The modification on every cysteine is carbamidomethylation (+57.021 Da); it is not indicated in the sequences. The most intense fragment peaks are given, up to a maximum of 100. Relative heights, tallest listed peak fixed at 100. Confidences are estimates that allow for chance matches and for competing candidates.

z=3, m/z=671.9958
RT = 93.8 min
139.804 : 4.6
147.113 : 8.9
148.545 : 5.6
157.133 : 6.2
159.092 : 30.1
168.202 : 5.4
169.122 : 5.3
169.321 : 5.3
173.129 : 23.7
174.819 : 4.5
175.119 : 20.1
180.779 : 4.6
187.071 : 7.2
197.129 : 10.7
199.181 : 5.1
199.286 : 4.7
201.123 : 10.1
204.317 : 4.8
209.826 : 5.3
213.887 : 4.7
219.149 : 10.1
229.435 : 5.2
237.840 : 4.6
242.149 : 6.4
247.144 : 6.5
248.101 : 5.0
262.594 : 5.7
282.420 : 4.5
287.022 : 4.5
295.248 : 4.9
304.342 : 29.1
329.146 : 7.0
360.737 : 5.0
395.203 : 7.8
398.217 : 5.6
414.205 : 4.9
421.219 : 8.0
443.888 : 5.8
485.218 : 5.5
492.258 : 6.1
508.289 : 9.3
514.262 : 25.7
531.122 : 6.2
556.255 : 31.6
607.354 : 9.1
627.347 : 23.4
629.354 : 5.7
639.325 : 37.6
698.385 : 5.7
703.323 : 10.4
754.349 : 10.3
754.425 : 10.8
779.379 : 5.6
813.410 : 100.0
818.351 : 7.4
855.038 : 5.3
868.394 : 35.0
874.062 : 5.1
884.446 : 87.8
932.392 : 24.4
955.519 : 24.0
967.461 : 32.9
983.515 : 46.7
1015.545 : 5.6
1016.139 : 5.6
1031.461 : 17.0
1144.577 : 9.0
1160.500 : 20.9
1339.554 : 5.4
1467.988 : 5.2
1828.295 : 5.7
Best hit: RLEDLADAVVNDFAYM(+15.99)R
Posterior probability: 0.99
PTMs: oxidation on M16
Elemental formula: C87H136N24O29S
Precursor mass error: +1.5 ppm
Intensity explained: 60%
Backbone bonds with an ion: 12 of 16
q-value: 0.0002
Measured neutral mass: 2012.966 Da
Order not fixed by the main ion series: R1-D4, Y15-M16
Marked peaks: {"175.119": "y1", "187.071": "int. AD", "329.146": "int. VND", "421.219": "y3-CH4SO", "485.218": "y3", "492.258": "b9 2+", "514.262": "b4", "556.255": "y4", "627.347": "b5", "639.325": "y5-CH4SO", "698.385": "b6", "703.323": "y5", "754.349": "y6-CH4SO", "813.410": "b7", "818.351": "y6", "868.394": "y7-CH4SO", "884.446": "b8", "932.392": "y7", "955.519": "a9", "967.461": "y8-CH4SO", "983.515": "b9", "1031.461": "y8"}

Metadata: Proteins were cut into peptides with trypsin. MS/MS acquired on Q Exactive.